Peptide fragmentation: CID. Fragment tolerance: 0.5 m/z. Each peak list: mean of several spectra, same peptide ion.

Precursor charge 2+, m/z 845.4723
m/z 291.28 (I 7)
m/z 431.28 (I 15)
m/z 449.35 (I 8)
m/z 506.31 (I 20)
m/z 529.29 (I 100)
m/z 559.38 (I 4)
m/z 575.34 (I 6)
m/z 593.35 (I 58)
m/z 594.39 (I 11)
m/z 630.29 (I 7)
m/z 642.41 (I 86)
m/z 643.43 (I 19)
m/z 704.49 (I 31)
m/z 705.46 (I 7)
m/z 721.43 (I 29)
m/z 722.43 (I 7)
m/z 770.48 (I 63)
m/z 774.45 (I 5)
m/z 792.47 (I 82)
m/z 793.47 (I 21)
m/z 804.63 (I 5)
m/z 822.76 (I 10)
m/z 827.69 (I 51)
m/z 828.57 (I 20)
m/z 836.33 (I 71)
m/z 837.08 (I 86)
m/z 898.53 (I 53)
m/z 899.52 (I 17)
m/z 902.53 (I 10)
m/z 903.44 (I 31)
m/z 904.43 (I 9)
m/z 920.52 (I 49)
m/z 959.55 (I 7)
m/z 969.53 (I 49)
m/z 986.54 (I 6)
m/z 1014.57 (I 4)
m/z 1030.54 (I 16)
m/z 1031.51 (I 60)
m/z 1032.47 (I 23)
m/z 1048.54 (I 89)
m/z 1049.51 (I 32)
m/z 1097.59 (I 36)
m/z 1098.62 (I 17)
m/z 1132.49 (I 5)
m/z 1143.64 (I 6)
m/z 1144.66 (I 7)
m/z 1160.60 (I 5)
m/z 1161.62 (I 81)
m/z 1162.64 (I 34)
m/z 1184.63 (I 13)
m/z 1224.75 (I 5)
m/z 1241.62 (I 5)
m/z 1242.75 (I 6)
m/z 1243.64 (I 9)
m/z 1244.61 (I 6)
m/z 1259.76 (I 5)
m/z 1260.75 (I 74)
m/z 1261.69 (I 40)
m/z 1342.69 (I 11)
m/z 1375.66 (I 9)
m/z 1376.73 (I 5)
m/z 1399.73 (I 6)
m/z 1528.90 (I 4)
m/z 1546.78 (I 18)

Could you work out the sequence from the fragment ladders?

With a charge of 2+, the precursor at m/z 845.4723 amounts to 1688.930 Da as a neutral molecule.

y series, C-terminal residue first, counted from water plus a proton (19.018):
y1 291.28: +272.26 = K(+144.10)
y3 449.35: +158.07 = a gap that may be A + S, or G + T (this step gives no order)
y4 506.31: +56.96 = G
y5 593.35: +87.04 = S
y6 721.43: +128.08 = Q
y7 792.47: +71.04 = A
y8 920.52: +128.05 = Q
y9 1048.54: +128.02 = Q
y10 1161.62: +113.08 = L/I
y11 1260.75: +99.13 = V
y12 1375.66: +114.91 = D
The whole peptide (MH+) lies 314.28 above the last y ion, matching a gap that may be A + V, or G + L/I, after taking off the terminal +144.10 (this step gives no order)

The b ladder begins at 1.007 (a proton) and is read from the N-terminus:
b 529.29: +528.28 = a gap, left open
b 642.41: +113.12 = L/I
b 770.48: +128.07 = Q
b 898.53: +128.05 = Q
b 969.53: +71.00 = A
b 1097.59: +128.06 = Q
b 1184.63: +87.04 = S
b 1241.62: +56.99 = G
b 1342.69: +101.07 = T
b 1399.73: +57.04 = G
From the last b ion to the whole peptide (MH+, less water): 272.20 = K(+144.10)

The steps fix [314.28]DVLQQAQSGTGK[iTRAQ4plex], where a mass stands for residues that they leave open. Leu and Ile weigh the same, so both are written L.

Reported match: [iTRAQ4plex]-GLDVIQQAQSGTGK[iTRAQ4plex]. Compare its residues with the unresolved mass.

314.28 = [iTRAQ4plex]-GL (calculated 314.208)
Its calculated mass is 1688.930 Da, and the precursor gives 1688.930.

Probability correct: 0.99
Fragment annotation: 291.28 y1+, 449.35 y3+, 506.31 y4+, 593.35 y5+, 721.43 y6+, 792.47 y7+, 920.52 y8+, 1048.54 y9+, 1161.62 y10+, 1260.75 y11+, 1375.66 y12+, 529.29 b4+, 642.41 b5+, 770.48 b6+, 898.53 b7+, 969.53 b8+, 1097.59 b9+, 1184.63 b10+, 1241.62 b11+, 1342.69 b12+, 1399.73 b13+, 431.28 y3-H2O+, 575.34 y5-H2O+, 774.45 y7-H2O+, 902.53 y8-H2O+, 1030.54 y9-H2O+, 1143.64 y10-H2O+, 1144.66 y10-NH3+, 1242.75 y11-H2O+, 1243.64 y11-NH3+, 1224.75 b11-NH3+, 836.33 prec-H2O++, 594.39 y5+ 13C, 643.43 b5+ 13C, 722.43 y6+ 13C, 793.47 y7+ 13C, 899.52 b7+ 13C, 1049.51 y9+ 13C, 1098.62 b9+ 13C, 1162.64 y10+ 13C, 1244.61 y11-NH3+ 13C, 1261.69 y11+ 13C, 1376.73 y12+ 13C